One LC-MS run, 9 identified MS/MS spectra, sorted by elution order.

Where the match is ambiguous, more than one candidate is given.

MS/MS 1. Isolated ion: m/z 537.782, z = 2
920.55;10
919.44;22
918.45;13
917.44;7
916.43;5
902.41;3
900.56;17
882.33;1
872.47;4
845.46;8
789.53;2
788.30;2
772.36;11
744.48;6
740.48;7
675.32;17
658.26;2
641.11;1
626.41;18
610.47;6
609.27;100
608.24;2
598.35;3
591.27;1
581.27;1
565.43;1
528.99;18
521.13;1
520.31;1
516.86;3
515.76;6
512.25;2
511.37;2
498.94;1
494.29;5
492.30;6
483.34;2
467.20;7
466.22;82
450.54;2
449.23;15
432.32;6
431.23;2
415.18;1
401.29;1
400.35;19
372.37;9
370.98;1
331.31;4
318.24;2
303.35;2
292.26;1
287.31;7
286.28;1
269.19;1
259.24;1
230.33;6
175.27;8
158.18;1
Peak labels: 175.27 -> y1, 449.23 -> y3, 675.32 -> y5, 287.31 -> b1, 400.35 -> b2, 626.41 -> b4, 740.48 -> b5, 900.56 -> b6, 432.32 -> y3-NH3, 372.37 -> a2, 598.35 -> a4, 872.47 -> a6, 528.99 -> prec-H2O(2+), 401.29 -> b2+i
Peptide call: [+229.1629]-GLPENC[+57.0215]R
Confidence: 95%

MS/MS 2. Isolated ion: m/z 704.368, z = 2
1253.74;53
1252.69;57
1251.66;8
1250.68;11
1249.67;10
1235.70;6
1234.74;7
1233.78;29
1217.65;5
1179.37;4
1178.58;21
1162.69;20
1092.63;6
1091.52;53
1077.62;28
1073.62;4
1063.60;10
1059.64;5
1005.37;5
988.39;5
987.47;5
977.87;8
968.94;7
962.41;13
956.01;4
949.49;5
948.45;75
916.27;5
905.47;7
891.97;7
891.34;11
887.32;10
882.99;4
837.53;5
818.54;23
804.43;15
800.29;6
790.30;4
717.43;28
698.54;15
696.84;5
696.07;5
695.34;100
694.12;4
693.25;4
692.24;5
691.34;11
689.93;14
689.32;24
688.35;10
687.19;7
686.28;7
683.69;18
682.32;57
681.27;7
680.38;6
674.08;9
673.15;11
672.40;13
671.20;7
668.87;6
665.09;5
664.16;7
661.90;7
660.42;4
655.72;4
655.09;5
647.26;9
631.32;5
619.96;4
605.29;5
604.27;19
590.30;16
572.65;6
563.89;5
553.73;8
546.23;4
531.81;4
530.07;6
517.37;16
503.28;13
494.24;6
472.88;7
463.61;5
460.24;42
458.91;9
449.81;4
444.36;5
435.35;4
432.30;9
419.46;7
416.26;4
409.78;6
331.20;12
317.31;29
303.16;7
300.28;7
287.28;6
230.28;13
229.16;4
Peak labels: 317.31 -> y3, 503.28 -> y5, 590.30 -> y6, 691.34 -> y7, 804.43 -> y8, 891.34 -> y9, 948.45 -> y10, 1077.62 -> y11, 331.20 -> b1, 460.24 -> b2, 517.37 -> b3, 604.27 -> b4, 717.43 -> b5, 818.54 -> b6, 905.47 -> b7, 962.41 -> b8, 1091.52 -> b9, 1162.69 -> b10, 1233.78 -> b11, 229.16 -> y2-NH3, 300.28 -> y3-NH3, 1073.62 -> b9-H2O, 303.16 -> a1, 432.30 -> a2, 689.32 -> a5, 1063.60 -> a9, 695.34 -> prec-H2O(2+), 605.29 -> b4+i, 692.24 -> y7+i, 949.49 -> y10+i, 1092.63 -> b9+i, 1234.74 -> b11+i
Peptide call: [+229.1629]-TEGSLTSGEAAR
Confidence: 99%

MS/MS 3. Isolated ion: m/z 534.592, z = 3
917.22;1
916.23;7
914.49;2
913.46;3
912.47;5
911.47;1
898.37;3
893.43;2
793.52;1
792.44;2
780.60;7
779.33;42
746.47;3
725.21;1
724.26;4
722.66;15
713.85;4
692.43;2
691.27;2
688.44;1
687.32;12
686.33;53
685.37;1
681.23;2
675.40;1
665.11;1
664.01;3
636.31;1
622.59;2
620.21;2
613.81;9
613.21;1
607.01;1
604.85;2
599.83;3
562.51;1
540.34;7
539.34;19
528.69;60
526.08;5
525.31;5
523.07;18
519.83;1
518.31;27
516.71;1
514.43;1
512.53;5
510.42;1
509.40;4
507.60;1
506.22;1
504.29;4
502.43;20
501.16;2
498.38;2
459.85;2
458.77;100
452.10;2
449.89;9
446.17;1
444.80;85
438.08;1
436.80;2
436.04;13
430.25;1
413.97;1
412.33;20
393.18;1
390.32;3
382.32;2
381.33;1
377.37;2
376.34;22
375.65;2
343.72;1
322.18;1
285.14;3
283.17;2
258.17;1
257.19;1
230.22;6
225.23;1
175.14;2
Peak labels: 376.34 -> y1, 539.34 -> y2, 686.33 -> y3, 412.33 -> y4(2+), 779.33 -> b4, 916.23 -> b5, 458.77 -> b5(2+), 613.81 -> b7(2+), 898.37 -> b5-H2O, 449.89 -> b5-H2O(2+), 523.07 -> b6-H2O(2+), 528.69 -> prec-H2O(3+), 377.37 -> y1+i, 540.34 -> y2+i, 687.32 -> y3+i, 917.22 -> b5+i
Peptide call: [+229.1629]-C[+57.0215]C[+57.0215]NDHFYK[+229.1629]
Confidence: 99%

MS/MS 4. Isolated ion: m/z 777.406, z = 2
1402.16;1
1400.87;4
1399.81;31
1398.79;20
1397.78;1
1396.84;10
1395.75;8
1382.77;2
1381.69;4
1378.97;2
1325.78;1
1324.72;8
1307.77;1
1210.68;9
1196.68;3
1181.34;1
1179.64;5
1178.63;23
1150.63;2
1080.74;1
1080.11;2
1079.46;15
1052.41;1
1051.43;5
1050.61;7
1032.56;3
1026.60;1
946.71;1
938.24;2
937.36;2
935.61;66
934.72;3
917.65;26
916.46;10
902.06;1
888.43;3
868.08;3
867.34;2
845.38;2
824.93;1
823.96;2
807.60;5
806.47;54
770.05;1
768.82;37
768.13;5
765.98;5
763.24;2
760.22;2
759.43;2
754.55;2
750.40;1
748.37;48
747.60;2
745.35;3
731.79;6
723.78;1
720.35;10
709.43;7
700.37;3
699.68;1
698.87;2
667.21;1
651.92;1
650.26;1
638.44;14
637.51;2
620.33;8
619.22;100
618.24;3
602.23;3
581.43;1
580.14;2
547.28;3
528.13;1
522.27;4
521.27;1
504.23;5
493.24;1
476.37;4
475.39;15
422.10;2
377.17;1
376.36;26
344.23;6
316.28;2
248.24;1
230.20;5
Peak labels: 376.36 -> y1, 475.39 -> y2, 638.44 -> y3, 709.43 -> y4, 806.47 -> y5, 935.61 -> y6, 1050.61 -> y7, 1210.68 -> y8, 344.23 -> b1, 504.23 -> b2, 619.22 -> b3, 748.37 -> b4, 845.38 -> b5, 916.46 -> b6, 1079.46 -> b7, 1178.63 -> b8, 917.65 -> y6-H2O, 1032.56 -> y7-H2O, 602.23 -> b3-NH3, 720.35 -> a4, 888.43 -> a6, 1150.63 -> a8, 768.82 -> prec-H2O(2+), 377.17 -> y1+i, 620.33 -> b3+i, 807.60 -> y5+i, 1051.43 -> y7+i, 1179.64 -> b8+i
Peptide call: [+229.1629]-NC[+57.0215]DEPAYVK[+229.1629]
Confidence: 99%

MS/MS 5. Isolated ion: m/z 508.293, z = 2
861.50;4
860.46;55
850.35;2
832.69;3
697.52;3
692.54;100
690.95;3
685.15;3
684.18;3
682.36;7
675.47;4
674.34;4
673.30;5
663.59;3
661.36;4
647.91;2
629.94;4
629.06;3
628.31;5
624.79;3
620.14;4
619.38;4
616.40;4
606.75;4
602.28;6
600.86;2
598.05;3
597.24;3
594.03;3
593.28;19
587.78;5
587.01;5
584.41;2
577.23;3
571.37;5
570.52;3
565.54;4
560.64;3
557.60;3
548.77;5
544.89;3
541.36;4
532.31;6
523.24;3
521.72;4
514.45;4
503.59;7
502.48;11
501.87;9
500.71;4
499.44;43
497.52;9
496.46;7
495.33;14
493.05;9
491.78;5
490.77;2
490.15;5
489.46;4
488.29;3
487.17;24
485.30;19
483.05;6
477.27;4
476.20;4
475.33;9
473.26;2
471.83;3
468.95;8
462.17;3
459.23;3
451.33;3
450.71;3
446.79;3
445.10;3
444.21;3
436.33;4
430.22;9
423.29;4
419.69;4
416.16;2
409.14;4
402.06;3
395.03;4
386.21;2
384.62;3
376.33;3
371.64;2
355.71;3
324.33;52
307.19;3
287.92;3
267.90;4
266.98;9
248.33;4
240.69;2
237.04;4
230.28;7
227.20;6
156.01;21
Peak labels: 156.01 -> y1, 324.33 -> y3, 423.29 -> y4, 430.22 -> b2, 593.28 -> b3, 692.54 -> b4, 860.46 -> b6, 499.44 -> prec-H2O(2+), 861.50 -> b6+i
Peptide call: [+229.1629]-SLYVPAH
Confidence: 85%

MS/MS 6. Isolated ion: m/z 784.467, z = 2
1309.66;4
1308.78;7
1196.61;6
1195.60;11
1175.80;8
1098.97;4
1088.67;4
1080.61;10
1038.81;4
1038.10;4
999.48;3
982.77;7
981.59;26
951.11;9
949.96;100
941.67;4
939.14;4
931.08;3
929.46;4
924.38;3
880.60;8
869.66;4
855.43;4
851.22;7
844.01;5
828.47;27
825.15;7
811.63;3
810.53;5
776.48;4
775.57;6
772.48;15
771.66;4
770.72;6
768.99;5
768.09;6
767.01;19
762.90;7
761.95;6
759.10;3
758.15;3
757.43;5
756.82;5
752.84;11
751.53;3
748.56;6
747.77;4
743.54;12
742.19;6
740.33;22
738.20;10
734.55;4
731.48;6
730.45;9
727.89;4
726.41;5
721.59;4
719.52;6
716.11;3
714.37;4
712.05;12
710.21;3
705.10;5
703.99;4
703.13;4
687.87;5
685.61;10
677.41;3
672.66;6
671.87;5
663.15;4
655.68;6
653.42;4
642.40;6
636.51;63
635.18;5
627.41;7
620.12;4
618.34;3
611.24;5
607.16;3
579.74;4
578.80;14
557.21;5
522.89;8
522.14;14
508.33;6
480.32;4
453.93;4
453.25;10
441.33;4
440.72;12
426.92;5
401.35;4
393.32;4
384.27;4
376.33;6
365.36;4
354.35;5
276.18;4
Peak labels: 376.33 -> y1, 828.47 -> y5, 941.67 -> y6, 1088.67 -> y7, 1175.80 -> y8, 393.32 -> b1, 480.32 -> b2, 627.41 -> b3, 740.33 -> b4, 714.37 -> y4-NH3
Peptide call: [+229.1629]-YSFLPNLQK[+229.1629]
Confidence: 90%

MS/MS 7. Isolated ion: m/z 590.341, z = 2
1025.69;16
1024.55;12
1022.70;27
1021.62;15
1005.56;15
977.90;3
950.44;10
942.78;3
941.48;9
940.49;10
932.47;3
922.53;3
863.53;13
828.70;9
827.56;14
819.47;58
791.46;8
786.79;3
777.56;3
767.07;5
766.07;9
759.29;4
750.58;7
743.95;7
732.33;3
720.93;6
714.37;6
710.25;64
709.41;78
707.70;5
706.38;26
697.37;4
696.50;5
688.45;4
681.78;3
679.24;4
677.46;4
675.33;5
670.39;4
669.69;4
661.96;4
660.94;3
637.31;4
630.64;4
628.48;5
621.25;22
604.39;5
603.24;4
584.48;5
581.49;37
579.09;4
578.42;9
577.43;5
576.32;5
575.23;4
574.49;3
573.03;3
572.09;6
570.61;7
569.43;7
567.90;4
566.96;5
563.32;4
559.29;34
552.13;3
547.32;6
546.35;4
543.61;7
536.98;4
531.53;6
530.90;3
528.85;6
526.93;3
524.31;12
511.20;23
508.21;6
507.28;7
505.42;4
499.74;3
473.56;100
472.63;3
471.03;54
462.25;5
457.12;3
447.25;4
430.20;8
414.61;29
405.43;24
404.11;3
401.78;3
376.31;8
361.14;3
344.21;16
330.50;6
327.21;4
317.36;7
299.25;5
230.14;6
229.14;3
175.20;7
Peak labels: 175.20 -> y1, 361.14 -> y2, 621.25 -> y4, 863.53 -> y6, 430.20 -> b2, 559.29 -> b3, 706.38 -> b4, 819.47 -> b5, 1005.56 -> b6, 344.21 -> y2-NH3, 732.33 -> y5-H2O, 688.45 -> b4-H2O, 581.49 -> prec-H2O(2+)
Peptide call: [+229.1629]-SLEFIWR
Confidence: 99%

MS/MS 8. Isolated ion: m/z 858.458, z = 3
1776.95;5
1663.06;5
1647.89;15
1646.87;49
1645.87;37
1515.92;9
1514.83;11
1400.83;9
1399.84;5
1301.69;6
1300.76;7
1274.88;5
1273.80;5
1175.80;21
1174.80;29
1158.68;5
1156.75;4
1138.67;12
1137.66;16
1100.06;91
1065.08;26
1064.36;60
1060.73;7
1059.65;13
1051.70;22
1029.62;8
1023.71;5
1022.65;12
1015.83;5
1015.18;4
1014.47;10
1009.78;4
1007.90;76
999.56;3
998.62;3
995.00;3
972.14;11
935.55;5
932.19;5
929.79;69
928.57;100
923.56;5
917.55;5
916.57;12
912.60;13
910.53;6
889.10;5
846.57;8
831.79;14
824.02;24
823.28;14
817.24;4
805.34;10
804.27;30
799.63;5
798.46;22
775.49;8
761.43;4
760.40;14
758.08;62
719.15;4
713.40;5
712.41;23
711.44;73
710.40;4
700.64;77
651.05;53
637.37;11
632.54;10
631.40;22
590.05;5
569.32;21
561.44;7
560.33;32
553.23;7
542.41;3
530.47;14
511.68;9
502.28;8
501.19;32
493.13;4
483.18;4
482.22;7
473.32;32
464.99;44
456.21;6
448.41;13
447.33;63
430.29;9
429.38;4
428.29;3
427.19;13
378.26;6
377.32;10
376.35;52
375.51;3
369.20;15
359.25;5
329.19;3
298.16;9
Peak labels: 376.35 -> y1, 447.33 -> y2, 560.33 -> y3, 631.40 -> y4, 760.40 -> y5, 928.57 -> y7, 464.99 -> y7(2+), 1059.65 -> y8, 530.47 -> y8(2+), 1174.80 -> y9, 1273.80 -> y10, 637.37 -> y10(2+), 719.15 -> y11(2+), 932.19 -> y15(2+), 430.29 -> b2, 501.19 -> b3, 711.44 -> b5, 923.56 -> b7, 1022.65 -> b8, 1137.66 -> b9, 569.32 -> b9(2+), 1300.76 -> b10, 651.05 -> b10(2+), 1399.84 -> b11, 700.64 -> b11(2+), 1514.83 -> b12, 758.08 -> b12(2+), 1645.87 -> b13, 823.28 -> b13(2+), 972.14 -> b16(2+), 1007.90 -> b17(2+), 1064.36 -> b18(2+), 429.38 -> y2-H2O, 542.41 -> y3-H2O, 910.53 -> y7-H2O, 1156.75 -> y9-H2O, 998.62 -> b17-H2O(2+), 473.32 -> a3, 377.32 -> y1+i, 448.41 -> y2+i, 502.28 -> b3+i, 561.44 -> y3+i, 632.54 -> y4+i, 712.41 -> b5+i, 761.43 -> y5+i, 1023.71 -> b8+i, 1060.73 -> y8+i, 1138.67 -> b9+i, 1175.80 -> y9+i, 1301.69 -> b10+i, 1515.92 -> b12+i
Peptide call: [+229.1629]-EAAPLPDVDYVDMPAEALAK[+229.1629]
Confidence: 99%

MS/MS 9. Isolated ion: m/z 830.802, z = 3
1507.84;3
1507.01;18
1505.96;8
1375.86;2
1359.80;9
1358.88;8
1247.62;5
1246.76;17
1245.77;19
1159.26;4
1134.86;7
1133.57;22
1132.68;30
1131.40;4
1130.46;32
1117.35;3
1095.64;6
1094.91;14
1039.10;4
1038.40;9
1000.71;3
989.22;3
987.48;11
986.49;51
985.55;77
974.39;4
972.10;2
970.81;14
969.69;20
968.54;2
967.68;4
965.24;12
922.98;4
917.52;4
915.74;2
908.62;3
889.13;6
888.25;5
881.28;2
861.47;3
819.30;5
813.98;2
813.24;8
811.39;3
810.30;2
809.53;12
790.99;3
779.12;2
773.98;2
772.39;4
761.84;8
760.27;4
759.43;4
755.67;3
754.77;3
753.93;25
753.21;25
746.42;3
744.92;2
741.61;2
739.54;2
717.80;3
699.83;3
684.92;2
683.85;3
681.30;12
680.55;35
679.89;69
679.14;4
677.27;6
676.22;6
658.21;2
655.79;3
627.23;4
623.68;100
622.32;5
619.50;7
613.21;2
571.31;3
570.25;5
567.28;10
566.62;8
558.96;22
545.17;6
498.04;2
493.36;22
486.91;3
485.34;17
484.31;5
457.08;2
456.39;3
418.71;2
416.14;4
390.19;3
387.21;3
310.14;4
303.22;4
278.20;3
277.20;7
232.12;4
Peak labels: 232.12 -> y2, 303.22 -> y3, 759.43 -> y7, 985.55 -> y9, 493.36 -> y9(2+), 1132.68 -> y10, 567.28 -> y10(2+), 623.68 -> y11(2+), 761.84 -> y13(2+), 456.39 -> b2, 619.50 -> b3, 969.69 -> b7, 485.34 -> b7(2+), 1358.88 -> b10, 679.89 -> b10(2+), 1505.96 -> b11, 753.93 -> b11(2+), 1038.40 -> b16(2+), 1094.91 -> b17(2+), 1130.46 -> b18(2+), 967.68 -> y9-H2O, 1245.77 -> y11 or b9, 970.81 -> b7+i, 986.49 -> y9+i, 1133.57 -> y10+i
Peptide call: [+229.1629]-LLYGPPVFEIFPETLEIAGR
Confidence: 99%

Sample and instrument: The sample was obtained from Paratrimastix pyriformis. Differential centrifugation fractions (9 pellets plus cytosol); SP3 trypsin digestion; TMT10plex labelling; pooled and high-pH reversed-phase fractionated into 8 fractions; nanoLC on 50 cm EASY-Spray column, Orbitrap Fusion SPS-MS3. Experimental condition: material: cells; tmt channels: differential centrifugation subcellular fractions (LOPIT). The protease used was trypsin. The mass spectrometer used was Orbitrap Fusion, with CID as the fragmentation method. MS2 resolution: low (0.5 m/z tolerance).